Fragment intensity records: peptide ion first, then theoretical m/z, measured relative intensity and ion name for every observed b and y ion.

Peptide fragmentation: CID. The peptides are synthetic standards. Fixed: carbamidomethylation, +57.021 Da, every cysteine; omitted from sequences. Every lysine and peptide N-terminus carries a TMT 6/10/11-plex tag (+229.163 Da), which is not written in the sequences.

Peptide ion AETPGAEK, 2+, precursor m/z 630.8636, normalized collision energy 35
  m/z: 301.207; Int: 14 b(1)
  m/z: 317.192; Int: 3 y(4) 2+
  m/z: 365.718; Int: 5 y(5) 2+
  m/z: 376.276; Int: 62 y(1)
  m/z: 416.242; Int: 20 y(6) 2+
  m/z: 430.250; Int: 41 b(2)
  m/z: 480.764; Int: 9 y(7) 2+
  m/z: 505.318; Int: 13 y(2)
  m/z: 531.298; Int: 100 b(3)
  m/z: 576.355; Int: 16 y(3)
  m/z: 633.377; Int: 3 y(4)
  m/z: 685.372; Int: 10 b(5)
  m/z: 730.430; Int: 72 y(5)
  m/z: 756.409; Int: 9 b(6)
  m/z: 831.477; Int: 30 y(6)
  m/z: 885.452; Int: 16 b(7)
  m/z: 960.520; Int: 10 y(7)

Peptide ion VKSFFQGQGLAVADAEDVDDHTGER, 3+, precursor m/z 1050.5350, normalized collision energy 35
  m/z: 343.752; Int: 1 b(2) 2+
  m/z: 361.183; Int: 2 y(3)
  m/z: 462.231; Int: 4 y(4)
  m/z: 534.336; Int: 2 b(5) 2+
  m/z: 586.744; Int: 1 y(10) 2+
  m/z: 598.366; Int: 9 b(6) 2+
  m/z: 599.290; Int: 27 y(5)
  m/z: 622.263; Int: 3 y(11) 2+
  m/z: 626.876; Int: 4 b(7) 2+
  m/z: 679.776; Int: 2 y(12) 2+
  m/z: 686.497; Int: 3 b(2)
  m/z: 690.906; Int: 21 b(8) 2+
  m/z: 714.317; Int: 18 y(6)
  m/z: 715.295; Int: 8 y(13) 2+
  m/z: 719.416; Int: 32 b(9) 2+
  m/z: 764.829; Int: 5 y(14) 2+
  m/z: 773.529; Int: 2 b(3)
  m/z: 775.958; Int: 65 b(10) 2+
  m/z: 800.348; Int: 4 y(15) 2+
  m/z: 811.477; Int: 100 b(11) 2+
  m/z: 829.344; Int: 15 y(7)
  m/z: 856.890; Int: 3 y(16) 2+
  m/z: 861.011; Int: 44 b(12) 2+
  m/z: 885.400; Int: 5 y(17) 2+
  m/z: 896.530; Int: 31 b(13) 2+
  m/z: 920.597; Int: 5 b(4)
  m/z: 928.412; Int: 22 y(8)
  m/z: 949.430; Int: 3 y(18) 2+
  m/z: 954.043; Int: 67 b(14) 2+
  m/z: 977.940; Int: 7 y(19) 2+
  m/z: 989.562; Int: 14 b(15) 2+
  m/z: 1043.439; Int: 3 y(9)
  m/z: 1054.083; Int: 3 b(16) 2+
  m/z: 1067.665; Int: 5 b(5)
  m/z: 1111.597; Int: 20 b(17) 2+
  m/z: 1115.504; Int: 2 y(21) 2+
  m/z: 1161.131; Int: 14 b(18) 2+
  m/z: 1172.481; Int: 12 y(10)
  m/z: 1189.038; Int: 1 y(22) 2+
  m/z: 1195.724; Int: 10 b(6)
  m/z: 1218.644; Int: 27 b(19) 2+
  m/z: 1232.554; Int: 1 y(23) 2+
  m/z: 1243.519; Int: 30 y(11)
  m/z: 1252.745; Int: 5 b(7)
  m/z: 1276.158; Int: 26 b(20) 2+
  m/z: 1344.687; Int: 10 b(21) 2+
  m/z: 1358.546; Int: 24 y(12)
  m/z: 1380.804; Int: 7 b(8)
  m/z: 1395.211; Int: 3 b(22) 2+
  m/z: 1411.183; Int: 10 y(24) 2+
  m/z: 1423.722; Int: 2 b(23) 2+
  m/z: 1429.583; Int: 41 y(13)
  m/z: 1437.825; Int: 4 b(9)
  m/z: 1488.243; Int: 9 b(24) 2+
  m/z: 1528.651; Int: 18 y(14)
  m/z: 1550.910; Int: 5 b(10)
  m/z: 1599.688; Int: 16 y(15)
  m/z: 1621.947; Int: 6 b(11)
  m/z: 1721.015; Int: 3 b(12)
  m/z: 1769.794; Int: 4 y(17)
  m/z: 1907.079; Int: 3 b(14)
  m/z: 1954.874; Int: 1 y(19)

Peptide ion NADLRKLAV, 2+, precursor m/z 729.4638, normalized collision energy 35
  m/z: 344.213; Int: 7 b(1)
  m/z: 408.287; Int: 1 y(5) 2+
  m/z: 415.250; Int: 14 b(2)
  m/z: 464.829; Int: 91 y(6) 2+
  m/z: 522.342; Int: 3 y(7) 2+
  m/z: 530.277; Int: 100 b(3)
  m/z: 557.861; Int: 6 y(8) 2+
  m/z: 578.864; Int: 12 b(6) 2+
  m/z: 635.406; Int: 43 b(7) 2+
  m/z: 643.361; Int: 5 b(4)
  m/z: 659.465; Int: 12 y(4)
  m/z: 670.924; Int: 91 b(8) 2+
  m/z: 799.462; Int: 5 b(5)
  m/z: 815.566; Int: 4 y(5)
  m/z: 928.651; Int: 100 y(6)
  m/z: 1043.677; Int: 6 y(7)
  m/z: 1114.715; Int: 6 y(8)

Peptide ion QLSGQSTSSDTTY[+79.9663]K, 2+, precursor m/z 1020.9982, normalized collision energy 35
  m/z: 358.229; Int: 20 b(1)
  m/z: 376.276; Int: 23 y(1)
  m/z: 471.313; Int: 24 b(2)
  m/z: 555.750; Int: 2 y(7) 2+
  m/z: 558.345; Int: 25 b(3)
  m/z: 606.273; Int: 1 y(8) 2+
  m/z: 615.366; Int: 12 b(4)
  m/z: 619.305; Int: 15 y(2)
  m/z: 649.789; Int: 4 y(9) 2+
  m/z: 720.353; Int: 17 y(3)
  m/z: 742.329; Int: 11 y(11) 2+
  m/z: 743.425; Int: 41 b(5)
  m/z: 785.845; Int: 9 y(12) 2+
  m/z: 821.401; Int: 100 y(4)
  m/z: 830.457; Int: 22 b(6)
  m/z: 842.387; Int: 4 y(13) 2+
  m/z: 931.505; Int: 39 b(7)
  m/z: 936.428; Int: 28 y(5)
  m/z: 1023.460; Int: 1 y(6)
  m/z: 1105.569; Int: 6 b(9)
  m/z: 1110.492; Int: 21 y(7)
  m/z: 1211.539; Int: 8 y(8)
  m/z: 1220.596; Int: 79 b(10)
  m/z: 1298.571; Int: 20 y(9)
  m/z: 1321.643; Int: 5 b(11)
  m/z: 1422.691; Int: 5 b(12)
  m/z: 1426.630; Int: 2 y(10)
  m/z: 1483.651; Int: 13 y(11)
  m/z: 1570.683; Int: 12 y(12)
  m/z: 1665.721; Int: 7 b(13)
  m/z: 1683.768; Int: 10 y(13)

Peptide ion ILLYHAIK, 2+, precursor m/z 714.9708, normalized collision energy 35
  m/z: 343.254; Int: 36 b(1)
  m/z: 349.232; Int: 1 y(4) 2+
  m/z: 376.276; Int: 87 y(1)
  m/z: 430.763; Int: 9 y(5) 2+
  m/z: 435.276; Int: 2 b(5) 2+
  m/z: 456.338; Int: 52 b(2)
  m/z: 470.795; Int: 5 b(6) 2+
  m/z: 487.305; Int: 5 y(6) 2+
  m/z: 489.360; Int: 56 y(2)
  m/z: 527.337; Int: 6 b(7) 2+
  m/z: 543.847; Int: 12 y(7) 2+
  m/z: 560.397; Int: 75 y(3)
  m/z: 569.422; Int: 94 b(3)
  m/z: 697.456; Int: 100 y(4)
  m/z: 732.486; Int: 61 b(4)
  m/z: 860.519; Int: 77 y(5)
  m/z: 869.545; Int: 51 b(5)
  m/z: 940.582; Int: 40 b(6)
  m/z: 973.603; Int: 37 y(6)
  m/z: 1053.666; Int: 34 b(7)
  m/z: 1086.687; Int: 58 y(7)

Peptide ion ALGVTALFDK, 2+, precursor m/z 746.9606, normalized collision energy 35
  m/z: 301.207; Int: 26 b(1)
  m/z: 376.276; Int: 90 y(1)
  m/z: 471.313; Int: 62 b(3)
  m/z: 540.319; Int: 10 y(8) 2+
  m/z: 596.861; Int: 3 y(9) 2+
  m/z: 638.371; Int: 1 y(3)
  m/z: 671.429; Int: 50 b(5)
  m/z: 822.492; Int: 100 y(5)
  m/z: 1022.608; Int: 88 y(7)
  m/z: 1117.646; Int: 73 b(9)
  m/z: 1192.714; Int: 44 y(9)

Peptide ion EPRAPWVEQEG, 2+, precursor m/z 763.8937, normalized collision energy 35
  m/z: 333.140; Int: 2 y(3)
  m/z: 359.213; Int: 37 b(1)
  m/z: 456.266; Int: 1 b(2)
  m/z: 462.183; Int: 4 y(4)
  m/z: 483.772; Int: 9 b(6) 2+
  m/z: 533.306; Int: 14 b(7) 2+
  m/z: 536.265; Int: 1 y(9) 2+
  m/z: 561.251; Int: 2 y(5)
  m/z: 584.791; Int: 5 y(10) 2+
  m/z: 597.827; Int: 51 b(8) 2+
  m/z: 612.367; Int: 13 b(3)
  m/z: 661.856; Int: 82 b(9) 2+
  m/z: 683.404; Int: 12 b(4)
  m/z: 726.378; Int: 100 b(10) 2+
  m/z: 747.331; Int: 7 y(6)
  m/z: 780.457; Int: 2 b(5)
  m/z: 844.384; Int: 8 y(7)
  m/z: 915.421; Int: 5 y(8)
  m/z: 966.536; Int: 12 b(6)
  m/z: 1065.604; Int: 19 b(7)
  m/z: 1071.522; Int: 1 y(9)
  m/z: 1168.575; Int: 70 y(10)
  m/z: 1194.647; Int: 14 b(8)
  m/z: 1322.705; Int: 3 b(9)

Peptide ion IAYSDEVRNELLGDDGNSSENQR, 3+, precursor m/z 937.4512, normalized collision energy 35
  m/z: 303.178; Int: 1 y(2)
  m/z: 343.254; Int: 10 b(1)
  m/z: 414.291; Int: 8 b(2)
  m/z: 417.220; Int: 10 y(3)
  m/z: 546.263; Int: 3 y(4)
  m/z: 577.355; Int: 6 b(3)
  m/z: 582.317; Int: 10 b(8) 2+
  m/z: 633.295; Int: 3 y(5)
  m/z: 639.338; Int: 7 b(9) 2+
  m/z: 646.279; Int: 1 y(12) 2+
  m/z: 664.387; Int: 5 b(4)
  m/z: 703.859; Int: 33 b(10) 2+
  m/z: 720.327; Int: 3 y(6)
  m/z: 760.401; Int: 19 b(11) 2+
  m/z: 779.414; Int: 56 b(5)
  m/z: 816.943; Int: 28 b(12) 2+
  m/z: 834.370; Int: 2 y(7)
  m/z: 845.454; Int: 8 b(13) 2+
  m/z: 891.391; Int: 100 y(8)
  m/z: 902.968; Int: 77 b(14) 2+
  m/z: 908.456; Int: 44 b(6)
  m/z: 951.949; Int: 51 y(17) 2+
  m/z: 960.481; Int: 76 b(15) 2+
  m/z: 988.992; Int: 11 b(16) 2+
  m/z: 1006.418; Int: 62 y(9)
  m/z: 1007.525; Int: 47 b(7)
  m/z: 1016.470; Int: 49 y(18) 2+
  m/z: 1046.013; Int: 8 b(17) 2+
  m/z: 1073.983; Int: 5 y(19) 2+
  m/z: 1089.529; Int: 4 b(18) 2+
  m/z: 1117.499; Int: 5 y(20) 2+
  m/z: 1121.445; Int: 3 y(10)
  m/z: 1133.045; Int: 1 b(19) 2+
  m/z: 1178.467; Int: 19 y(11)
  m/z: 1197.567; Int: 24 b(20) 2+
  m/z: 1199.031; Int: 13 y(21) 2+
  m/z: 1234.550; Int: 32 y(22) 2+
  m/z: 1254.588; Int: 5 b(21) 2+
  m/z: 1291.551; Int: 19 y(12)
  m/z: 1318.617; Int: 15 b(22) 2+
  m/z: 1404.635; Int: 12 y(13)
  m/z: 1406.711; Int: 1 b(10)
  m/z: 1533.678; Int: 1 y(14)
  m/z: 1632.879; Int: 1 b(12)
  m/z: 1647.720; Int: 4 y(15)

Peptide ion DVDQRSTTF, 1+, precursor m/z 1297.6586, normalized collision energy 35
  m/z: 559.292; Int: 5 b(3)
  m/z: 611.315; Int: 3 y(5)
  m/z: 687.351; Int: 2 b(4)
  m/z: 739.373; Int: 100 y(6)
  m/z: 843.452; Int: 5 b(5)
  m/z: 854.400; Int: 2 y(7)
  m/z: 930.484; Int: 2 b(6)
  m/z: 953.469; Int: 67 y(8)
  m/z: 1031.532; Int: 1 b(7)
  m/z: 1132.580; Int: 3 b(8)

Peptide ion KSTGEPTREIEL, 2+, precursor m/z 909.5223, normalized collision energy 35
  m/z: 580.340; Int: 2 b(7) 2+
  m/z: 587.428; Int: 11 b(1)
  m/z: 616.312; Int: 1 y(11) 2+
  m/z: 658.390; Int: 11 b(8) 2+
  m/z: 659.372; Int: 2 y(5)
  m/z: 674.460; Int: 3 b(2)
  m/z: 722.912; Int: 24 b(9) 2+
  m/z: 760.420; Int: 1 y(6)
  m/z: 775.508; Int: 3 b(3)
  m/z: 779.454; Int: 14 b(10) 2+
  m/z: 832.529; Int: 14 b(4)
  m/z: 843.975; Int: 100 b(11) 2+
  m/z: 857.473; Int: 39 y(7)
  m/z: 961.572; Int: 36 b(5)
  m/z: 1043.537; Int: 5 y(9)
  m/z: 1144.584; Int: 4 y(10)
  m/z: 1231.616; Int: 13 y(11)
  m/z: 1315.773; Int: 2 b(8)

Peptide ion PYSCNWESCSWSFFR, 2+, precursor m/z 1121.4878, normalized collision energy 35
  m/z: 469.256; Int: 8 y(3)
  m/z: 490.286; Int: 16 b(2)
  m/z: 556.288; Int: 11 y(4)
  m/z: 577.318; Int: 11 b(3)
  m/z: 737.349; Int: 14 b(4)
  m/z: 742.367; Int: 14 y(5)
  m/z: 829.399; Int: 16 y(6)
  m/z: 833.332; Int: 5 y(12) 2+
  m/z: 851.392; Int: 41 b(5)
  m/z: 958.380; Int: 5 y(14) 2+
  m/z: 989.430; Int: 16 y(7)
  m/z: 1037.471; Int: 27 b(6)
  m/z: 1076.462; Int: 100 y(8)
  m/z: 1166.514; Int: 46 b(7)
  m/z: 1205.504; Int: 22 y(9)
  m/z: 1253.546; Int: 19 b(8)
  m/z: 1391.584; Int: 16 y(10)
  m/z: 1413.577; Int: 11 b(9)
  m/z: 1500.609; Int: 11 b(10)
  m/z: 1505.627; Int: 14 y(11)
  m/z: 1665.657; Int: 14 y(12)
  m/z: 1686.688; Int: 8 b(11)
  m/z: 1752.689; Int: 19 y(13)
  m/z: 1773.720; Int: 5 b(12)
  m/z: 1915.753; Int: 5 y(14)